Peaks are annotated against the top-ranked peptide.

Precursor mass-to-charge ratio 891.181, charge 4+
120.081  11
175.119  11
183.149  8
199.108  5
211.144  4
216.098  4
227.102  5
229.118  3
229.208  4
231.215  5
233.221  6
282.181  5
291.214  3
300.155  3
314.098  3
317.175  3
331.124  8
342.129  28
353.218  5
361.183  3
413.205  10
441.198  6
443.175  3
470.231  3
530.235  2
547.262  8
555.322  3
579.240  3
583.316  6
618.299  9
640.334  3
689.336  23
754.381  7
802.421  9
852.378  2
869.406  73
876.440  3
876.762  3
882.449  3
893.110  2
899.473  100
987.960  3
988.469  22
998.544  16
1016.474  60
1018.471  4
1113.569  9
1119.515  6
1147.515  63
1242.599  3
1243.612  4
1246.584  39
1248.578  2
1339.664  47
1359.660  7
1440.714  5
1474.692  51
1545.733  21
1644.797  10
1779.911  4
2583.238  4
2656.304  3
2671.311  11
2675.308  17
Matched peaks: 175.119 (y1 +R), 361.183 (y3 +AD), 547.262 (y4 +W), 618.299 (y5 +A), 689.336 (y6 +A), 802.421 (y7 +I), 899.473 (y8 +P), 998.544 (y9 +V), 1113.569 (y10 +D), 1339.664 (y12 +PE), 1440.714 (y13 +T), 413.205 (b2 +[+144.1021]-MH), 470.231 (b3 +G), 583.316 (b4 +L), 640.334 (b5 +G), 754.381 (b6 +N), 869.406 (b7 +D), 1016.474 (b8 +F), 1147.515 (b9 +M), 1246.584 (b10 +V), 1359.660 (b11 +I), 1474.692 (b12 +D), 1545.733 (b13 +A), 1644.797 (b14 +V), 987.960 (b17(2+) +SQD), 530.235 (y4-NH3), 882.449 (y8-NH3), 852.378 (b7-NH3), 555.322 (a4), 1119.515 (a9), 183.149 (int. PI-CO), 199.108 (int. TP), 211.144 (int. PI), 216.098 (int. SQ), 227.102 (int. PE), 229.118 (int. ID), 282.181 (int. PIA), 300.155 (int. IDA), 331.124 (int. SQD), 342.129 (int. PED), 353.218 (int. PIAA), 441.198 (int. PEDV), 443.175 (int. TPED), 120.081 (F immonium)
Putative peptide: [+144.1021]-MHGLGNDFMVIDAVSQDFTPEDVPIAAWADR
Confidence: 99%
PTMs: an iTRAQ 4-plex tag on the N-terminus | Molecular formula: C155[13C]3H237N40[15N]O49S2 | Monoisotopic mass: 3560.6826 Da | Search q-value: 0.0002 | Organism: Neisseria gonorrhoeae | Precursor neutral mass: 3560.695 Da

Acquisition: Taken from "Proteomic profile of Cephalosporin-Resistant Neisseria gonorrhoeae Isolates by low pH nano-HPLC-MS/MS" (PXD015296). Material from Neisseria gonorrhoeae was analysed. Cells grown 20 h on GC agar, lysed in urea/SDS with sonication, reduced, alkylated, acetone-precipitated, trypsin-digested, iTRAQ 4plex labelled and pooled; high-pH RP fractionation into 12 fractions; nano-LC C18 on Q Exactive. Proteolysis: trypsin. Instrument | Q Exactive.